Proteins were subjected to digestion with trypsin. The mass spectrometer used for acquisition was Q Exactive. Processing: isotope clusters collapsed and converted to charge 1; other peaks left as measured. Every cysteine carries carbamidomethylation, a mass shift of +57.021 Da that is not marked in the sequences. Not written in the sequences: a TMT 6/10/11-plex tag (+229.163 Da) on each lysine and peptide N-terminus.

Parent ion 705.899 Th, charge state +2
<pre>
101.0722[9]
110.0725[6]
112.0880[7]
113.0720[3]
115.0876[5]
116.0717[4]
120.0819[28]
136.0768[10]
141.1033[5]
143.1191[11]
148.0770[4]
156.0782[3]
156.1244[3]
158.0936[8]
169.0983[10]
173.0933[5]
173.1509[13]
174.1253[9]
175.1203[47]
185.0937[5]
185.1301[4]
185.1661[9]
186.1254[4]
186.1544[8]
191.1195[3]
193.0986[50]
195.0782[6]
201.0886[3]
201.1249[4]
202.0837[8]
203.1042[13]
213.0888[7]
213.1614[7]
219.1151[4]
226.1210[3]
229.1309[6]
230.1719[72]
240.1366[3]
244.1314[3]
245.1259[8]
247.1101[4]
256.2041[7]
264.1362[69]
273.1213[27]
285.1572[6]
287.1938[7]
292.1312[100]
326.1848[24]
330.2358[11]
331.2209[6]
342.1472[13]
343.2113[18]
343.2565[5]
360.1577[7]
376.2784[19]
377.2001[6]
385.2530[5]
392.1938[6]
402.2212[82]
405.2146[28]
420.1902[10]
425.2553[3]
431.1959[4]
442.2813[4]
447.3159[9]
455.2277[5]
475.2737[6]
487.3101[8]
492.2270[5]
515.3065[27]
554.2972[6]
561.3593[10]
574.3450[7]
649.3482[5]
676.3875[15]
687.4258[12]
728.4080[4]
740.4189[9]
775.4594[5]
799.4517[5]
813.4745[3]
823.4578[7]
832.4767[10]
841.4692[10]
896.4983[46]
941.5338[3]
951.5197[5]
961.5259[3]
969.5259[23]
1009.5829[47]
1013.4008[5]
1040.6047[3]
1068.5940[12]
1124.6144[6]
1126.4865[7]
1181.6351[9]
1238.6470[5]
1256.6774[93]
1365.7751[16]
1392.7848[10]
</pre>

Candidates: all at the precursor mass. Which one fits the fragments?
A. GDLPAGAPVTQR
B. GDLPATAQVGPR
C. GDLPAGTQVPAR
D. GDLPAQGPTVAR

C

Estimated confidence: almost certain
Assignments: [(402.2212, "b2"), (230.1719, "intact tag"), (175.1203, "y1"), (1009.5829, "y10"), (896.4983, "y9"), (515.3065, "b3"), (326.1848, "y3-NH3"), (969.5259, "b8"), (343.2113, "y3"), (1068.5940, "b9"), (841.4692, "b7"), (101.0722, "Q immonium"), (740.4189, "b6"), (158.0936, "y1-NH3"), (487.3101, "a3"), (112.0880, "R-NH3 immonium"), (287.1938, "b1"), (823.4578, "b7-H2O"), (554.2972, "y11-NH3++"), (229.1309, "y2-NH3"), (1124.6144, "y11"), (455.2277, "int. PAGTQ"), (951.5197, "b8-H2O"), (799.4517, "y8"), (728.4080, "y7"), (442.2813, "y4"), (941.5338, "a8"), (1040.6047, "a9"), (425.2553, "y4-NH3"), (813.4745, "a7"), (226.1210, "int. PAG")]